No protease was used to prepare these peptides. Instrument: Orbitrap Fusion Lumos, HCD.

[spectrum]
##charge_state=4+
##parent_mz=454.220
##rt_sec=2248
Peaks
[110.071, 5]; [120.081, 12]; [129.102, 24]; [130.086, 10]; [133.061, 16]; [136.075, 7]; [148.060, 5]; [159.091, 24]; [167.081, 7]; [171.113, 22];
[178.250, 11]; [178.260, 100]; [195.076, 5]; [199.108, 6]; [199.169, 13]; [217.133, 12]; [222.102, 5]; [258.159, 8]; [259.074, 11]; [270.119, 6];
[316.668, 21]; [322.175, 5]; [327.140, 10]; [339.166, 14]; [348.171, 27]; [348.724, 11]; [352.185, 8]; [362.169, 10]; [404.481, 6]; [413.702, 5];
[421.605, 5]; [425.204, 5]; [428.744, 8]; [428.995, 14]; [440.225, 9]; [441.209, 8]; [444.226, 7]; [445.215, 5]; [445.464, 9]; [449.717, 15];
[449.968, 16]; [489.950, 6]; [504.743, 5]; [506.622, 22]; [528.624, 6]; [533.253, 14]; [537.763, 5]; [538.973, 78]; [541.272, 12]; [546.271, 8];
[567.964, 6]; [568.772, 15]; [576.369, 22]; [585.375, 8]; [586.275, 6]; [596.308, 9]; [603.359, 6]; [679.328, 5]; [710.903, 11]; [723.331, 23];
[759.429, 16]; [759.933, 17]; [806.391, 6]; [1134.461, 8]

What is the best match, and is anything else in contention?
#1 EGRGWHWVGAHTLGHN: 99%

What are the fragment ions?
133.061 = y(1) +N, 270.119 = y(2) +H, 327.140 = y(3) +G, 440.225 = y(4) +L, 541.272 = y(5) +T, 806.391 = y(8) +GAH, 546.271 = y(10)²⁺ +WV, 586.275 = b(5), 723.331 = b(6) +H, 362.169 = b(6)²⁺, 504.743 = b(8)²⁺ +WV, 533.253 = b(9)²⁺ +G, 568.772 = b(10)²⁺ +A, 425.204 = b(11)³⁺ +H, 444.226 = y(9)-H2O²⁺, 537.763 = y(10)-NH3²⁺, 449.717 = precursor-H2O⁴⁺, 449.968 = precursor-NH3⁴⁺, 110.071 = Imm-H, 159.091 = Imm-W

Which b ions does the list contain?
b5, b6, b8, b9, b10 and b11.